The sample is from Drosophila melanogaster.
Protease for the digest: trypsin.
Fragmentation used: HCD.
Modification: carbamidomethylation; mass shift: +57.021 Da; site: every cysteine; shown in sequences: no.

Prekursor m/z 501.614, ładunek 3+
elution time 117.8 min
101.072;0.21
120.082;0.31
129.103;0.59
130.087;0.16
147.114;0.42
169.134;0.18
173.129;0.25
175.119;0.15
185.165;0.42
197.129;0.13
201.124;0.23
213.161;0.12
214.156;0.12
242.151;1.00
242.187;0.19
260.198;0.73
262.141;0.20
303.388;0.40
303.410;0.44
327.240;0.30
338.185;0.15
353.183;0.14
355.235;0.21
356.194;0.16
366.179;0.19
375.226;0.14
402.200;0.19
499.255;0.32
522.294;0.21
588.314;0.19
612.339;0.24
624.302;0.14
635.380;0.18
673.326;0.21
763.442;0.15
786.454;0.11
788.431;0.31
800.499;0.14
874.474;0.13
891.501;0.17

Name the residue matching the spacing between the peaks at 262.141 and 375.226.
Observed difference: 113.085. Matching residue: leucine or isoleucine (L/I). Residue mass: 113.084.

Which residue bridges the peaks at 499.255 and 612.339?
The spacing of 113.084 matches leucine or isoleucine (L/I), whose residue mass is 113.084.

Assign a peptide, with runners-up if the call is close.
KASDPIQQLFLDK
Certainty: secure
Lower-ranked matches: -

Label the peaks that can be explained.
129.103 → y1-H2O
147.114 → y1
499.255 → b5
120.082 → immonium F
612.339 → b6
522.294 → y4
101.072 → immonium Q
262.141 → y2
402.200 → b4
635.380 → y5
891.501 → y7
130.087 → y1-NH3
763.442 → y6
375.226 → y3
874.474 → y7-NH3